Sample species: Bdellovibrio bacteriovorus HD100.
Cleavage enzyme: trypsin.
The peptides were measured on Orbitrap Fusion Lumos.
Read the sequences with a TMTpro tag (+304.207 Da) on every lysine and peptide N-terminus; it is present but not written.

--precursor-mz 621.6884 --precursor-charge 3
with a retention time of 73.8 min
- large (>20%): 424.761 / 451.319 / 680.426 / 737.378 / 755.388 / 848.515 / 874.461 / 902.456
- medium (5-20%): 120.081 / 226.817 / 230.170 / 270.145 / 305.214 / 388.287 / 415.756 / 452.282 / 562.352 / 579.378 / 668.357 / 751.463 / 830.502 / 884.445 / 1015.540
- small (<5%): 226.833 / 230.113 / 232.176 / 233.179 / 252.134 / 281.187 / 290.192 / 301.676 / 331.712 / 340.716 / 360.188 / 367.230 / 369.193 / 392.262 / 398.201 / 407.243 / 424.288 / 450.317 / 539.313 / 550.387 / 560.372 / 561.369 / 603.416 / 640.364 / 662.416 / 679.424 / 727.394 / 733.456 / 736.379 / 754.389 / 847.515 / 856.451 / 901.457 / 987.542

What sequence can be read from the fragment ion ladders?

Given a precursor m/z of 621.6884 and a charge of 3+, the neutral mass equals 1862.043 Da.

The y-ion series, read from the C-terminus, with a start of 19.018 (water plus a proton):
y1 451.319: +432.301 = K(+304.21)
y2 579.378: +128.059 = Q
y3 680.426: +101.048 = T
y4 751.463: +71.037 = A
y5 848.515: +97.052 = P
Between the last y ion and the whole peptide (MH+): 1014.54 = a gap that this step does not resolve

Starting from a proton (1.007), the b series reads from the N-terminus:
b1 452.282: +451.275 = F with the terminal +304.21
b2 539.313: +87.031 = S
b3 668.357: +129.044 = E
b4 755.388: +87.031 = S
b5 902.456: +147.068 = F
b6 1015.540: +113.084 = L/I

The matching peptide is FSESFIPATQK; 1862.043 Da is its calculated mass. Telling L from I takes more than these masses.

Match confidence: 0.99
Explained peaks: 451.319: y1+; 902.456: b5+; 755.388: b4+; 848.515: y5+; 737.378: b4-H2O+; 680.426: y3+; 874.461: a5+; 424.761: y5++; 120.081: Imm-F; 579.378: y2+; 1015.540: b6+; 884.445: b5-H2O+; 668.357: b3+; 751.463: y4+; 415.756: y5-H2O++; 305.214: tag ion; 452.282: b1+; 562.352: y2-NH3+; 830.502: y5-H2O+; 270.145: int. PAT; 987.542: a6+; 539.313: b2+; 340.716: y3++; 367.230: y4-H2O++; 727.394: a4+; 640.364: a3+; 230.113: int. TQ; 398.201: int. PATQ; 290.192: y2++; 252.134: int. PAT-H2O; 424.288: a1+; 662.416: y3-H2O+; 331.712: y3-H2O++; 733.456: y4-H2O+; 561.369: y2-H2O+